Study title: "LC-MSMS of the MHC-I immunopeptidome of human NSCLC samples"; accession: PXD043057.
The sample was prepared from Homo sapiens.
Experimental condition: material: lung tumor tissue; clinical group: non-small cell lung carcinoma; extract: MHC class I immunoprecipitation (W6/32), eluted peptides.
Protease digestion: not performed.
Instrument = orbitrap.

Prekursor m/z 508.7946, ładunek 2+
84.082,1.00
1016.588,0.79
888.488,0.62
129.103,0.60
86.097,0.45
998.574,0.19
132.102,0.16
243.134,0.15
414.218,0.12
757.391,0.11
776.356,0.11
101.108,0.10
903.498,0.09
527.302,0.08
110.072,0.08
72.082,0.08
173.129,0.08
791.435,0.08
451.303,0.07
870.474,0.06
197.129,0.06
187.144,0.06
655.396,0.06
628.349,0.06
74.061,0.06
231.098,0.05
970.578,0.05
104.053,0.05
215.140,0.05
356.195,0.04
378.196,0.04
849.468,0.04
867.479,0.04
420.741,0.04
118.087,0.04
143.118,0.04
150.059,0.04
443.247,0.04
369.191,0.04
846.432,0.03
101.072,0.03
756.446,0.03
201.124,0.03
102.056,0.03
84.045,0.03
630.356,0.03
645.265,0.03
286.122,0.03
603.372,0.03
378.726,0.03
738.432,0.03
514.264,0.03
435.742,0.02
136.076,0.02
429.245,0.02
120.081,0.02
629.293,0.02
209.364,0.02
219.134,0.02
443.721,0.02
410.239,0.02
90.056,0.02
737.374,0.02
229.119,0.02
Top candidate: KPGMKLTEL, probability 99%
Modifications: none
Chemical formula: C45H81N11O13S
Calculated monoisotopic mass: 1015.5736 Da
Protein match: Nucleoprotein TPR (TPR, P12270)
Precursor neutral mass: 1015.575 Da
Residues the ladder does not order: G3-M4, K5-L6
Assignments:
84.082,1.00 = imm K-NH3
1016.588,0.79 = prec
888.488,0.62 = y8
129.103,0.60 = unassigned
86.097,0.45 = imm L/I
998.574,0.19 = unassigned
132.102,0.16 = y1
243.134,0.15 = y2-H2O
414.218,0.12 = b4
757.391,0.11 = unassigned
776.356,0.11 = unassigned
101.108,0.10 = a1
903.498,0.09 = unassigned
527.302,0.08 = int PGMKL
110.072,0.08 = unassigned
72.082,0.08 = unassigned
173.129,0.08 = unassigned
791.435,0.08 = y7
451.303,0.07 = unassigned
870.474,0.06 = y8-H2O
197.129,0.06 = unassigned
187.144,0.06 = unassigned
655.396,0.06 = b6
628.349,0.06 = int PGMKLT
74.061,0.06 = imm T
231.098,0.05 = unassigned
970.578,0.05 = unassigned
104.053,0.05 = imm M
215.140,0.05 = unassigned
356.195,0.04 = unassigned
378.196,0.04 = unassigned
849.468,0.04 = unassigned
867.479,0.04 = b8-H2O
420.741,0.04 = unassigned
118.087,0.04 = unassigned
143.118,0.04 = unassigned
150.059,0.04 = unassigned
443.247,0.04 = b8++
369.191,0.04 = unassigned
846.432,0.03 = unassigned
101.072,0.03 = unassigned
756.446,0.03 = b7
201.124,0.03 = unassigned
102.056,0.03 = imm E
84.045,0.03 = imm E-H2O
630.356,0.03 = unassigned
645.265,0.03 = unassigned
286.122,0.03 = int PGM
603.372,0.03 = y5
378.726,0.03 = b7++
738.432,0.03 = b7-H2O
514.264,0.03 = unassigned
435.742,0.02 = y8-H2O++
136.076,0.02 = unassigned
429.245,0.02 = unassigned
120.081,0.02 = unassigned
629.293,0.02 = unassigned
209.364,0.02 = unassigned
219.134,0.02 = unassigned
443.721,0.02 = unassigned
410.239,0.02 = unassigned
90.056,0.02 = unassigned
737.374,0.02 = unassigned
229.119,0.02 = unassigned
Likely also present: KLFDASHSL (2+), giving y2 219.134, y3 356.195, y5 514.264, y6 629.293, y7 776.356